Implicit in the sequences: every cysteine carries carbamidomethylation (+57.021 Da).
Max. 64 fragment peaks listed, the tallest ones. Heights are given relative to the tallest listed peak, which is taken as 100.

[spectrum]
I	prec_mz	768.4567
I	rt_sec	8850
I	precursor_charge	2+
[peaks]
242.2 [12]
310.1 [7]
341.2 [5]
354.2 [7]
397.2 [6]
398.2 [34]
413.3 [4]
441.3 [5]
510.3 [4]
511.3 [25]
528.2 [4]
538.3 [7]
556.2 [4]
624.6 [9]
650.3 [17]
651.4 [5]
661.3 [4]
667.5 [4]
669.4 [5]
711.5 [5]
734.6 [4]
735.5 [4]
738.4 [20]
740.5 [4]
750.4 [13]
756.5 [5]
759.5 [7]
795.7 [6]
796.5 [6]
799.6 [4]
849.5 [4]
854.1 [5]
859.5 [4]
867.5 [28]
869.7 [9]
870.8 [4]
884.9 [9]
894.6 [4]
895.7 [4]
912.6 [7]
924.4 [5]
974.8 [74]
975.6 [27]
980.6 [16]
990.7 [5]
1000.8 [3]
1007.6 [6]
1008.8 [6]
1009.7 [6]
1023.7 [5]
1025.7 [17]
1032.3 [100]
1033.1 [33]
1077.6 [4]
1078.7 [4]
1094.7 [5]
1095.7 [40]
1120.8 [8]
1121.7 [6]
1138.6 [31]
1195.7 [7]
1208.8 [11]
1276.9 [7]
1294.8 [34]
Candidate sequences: {"LTLIDLENILGVGR(+10)": "very high, 99%"}
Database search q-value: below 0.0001; Source protein: Uncharacterized protein (NWMN_1504, A0A0H3K8G4); Protein's organism: Staphylococcus aureus; Residues whose order the peaks leave open: L1-L3, G13-R14
Ion assignments: {"242.2": "y2", "310.1": "b3-H2O", "341.2": "y3", "398.2": "y4", "413.3": "a4", "441.3": "b4", "511.3": "y5", "538.3": "b5-H2O", "556.2": "b5", "624.6": "y6", "669.4": "b6", "738.4": "y7", "759.5": "precursor-H2O++", "849.5": "y8-H2O", "867.5": "y8", "894.6": "b8-H2O", "912.6": "b8", "980.6": "y9", "1007.6": "b9-H2O", "1025.7": "b9", "1077.6": "y10-H2O", "1095.7": "y10", "1120.8": "b10-H2O", "1138.6": "b10", "1195.7": "b11", "1208.8": "y11", "1276.9": "b12-H2O", "1294.8": "b12"}

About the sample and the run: The sample analysed here came from Staphylococcus aureus subsp. aureus str. Newman. The protease used was trypsin. The fragments were produced by CID. Low-resolution MS/MS; allow 0.5 m/z on fragment masses.